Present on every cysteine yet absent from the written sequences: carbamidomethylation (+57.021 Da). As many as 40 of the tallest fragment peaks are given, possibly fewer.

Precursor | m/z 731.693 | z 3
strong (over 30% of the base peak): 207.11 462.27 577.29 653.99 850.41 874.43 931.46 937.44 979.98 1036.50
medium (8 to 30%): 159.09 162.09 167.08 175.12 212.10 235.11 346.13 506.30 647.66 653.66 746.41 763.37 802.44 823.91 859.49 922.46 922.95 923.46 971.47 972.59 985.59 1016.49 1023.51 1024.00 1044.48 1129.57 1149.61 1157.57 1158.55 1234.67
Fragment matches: no assignments
Sequence: no confident match
Measured neutral mass: 2192.057 Da

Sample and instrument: The sample originates from Homo sapiens. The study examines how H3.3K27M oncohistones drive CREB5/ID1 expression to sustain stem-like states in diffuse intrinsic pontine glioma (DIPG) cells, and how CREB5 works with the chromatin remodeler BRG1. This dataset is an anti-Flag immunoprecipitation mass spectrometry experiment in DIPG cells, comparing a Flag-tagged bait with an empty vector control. The peptides result from digestion with trypsin. Spectra from Q Exactive HF, fragmentation method HCD.